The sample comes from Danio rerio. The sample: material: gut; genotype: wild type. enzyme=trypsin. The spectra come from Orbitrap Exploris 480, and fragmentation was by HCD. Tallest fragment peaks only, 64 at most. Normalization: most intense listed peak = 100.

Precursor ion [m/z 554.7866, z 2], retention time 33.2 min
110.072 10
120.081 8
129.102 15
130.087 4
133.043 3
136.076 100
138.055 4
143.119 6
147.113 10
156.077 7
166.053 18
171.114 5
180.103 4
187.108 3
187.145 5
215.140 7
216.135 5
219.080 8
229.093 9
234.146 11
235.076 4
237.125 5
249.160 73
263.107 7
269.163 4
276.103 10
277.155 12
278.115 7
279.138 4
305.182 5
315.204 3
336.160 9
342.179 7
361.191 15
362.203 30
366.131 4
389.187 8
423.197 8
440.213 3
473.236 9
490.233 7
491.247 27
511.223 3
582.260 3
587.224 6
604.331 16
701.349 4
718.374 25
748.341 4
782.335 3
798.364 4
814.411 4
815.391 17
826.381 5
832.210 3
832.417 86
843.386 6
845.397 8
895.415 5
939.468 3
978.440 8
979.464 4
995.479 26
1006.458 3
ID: LYNNLEGASK [0.99]
Formula: C48H77N13O17 | Calculated monoisotopic mass: 1107.5560 Da | Intensity explained: 67% | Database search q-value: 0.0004 | Protein: 1-phosphatidylinositol phosphodiesterase (LOC100000275, A0A8M9NZW1) | Species: Danio rerio | Precursor neutral mass: 1107.559 Da | Cleavage: one end was not made by the enzyme
Fragment matches: 129.102 is y1-H2O | 130.087 is y1-NH3 | 136.076 is immonium Y | 147.113 is y1 | 216.135 is y2-H2O | 229.093 is internal NN | 234.146 is y2 | 249.160 is a2 | 277.155 is b2 | 278.115 is internal YN | 305.182 is y3 | 342.179 is internal NNL | 362.203 is y4 | 473.236 is y5-H2O | 491.247 is y5 | 604.331 is y6 | 701.349 is y7-NH3 | 718.374 is y7 | 814.411 is y8-H2O | 815.391 is y8-NH3 | 832.417 is y8 | 995.479 is y9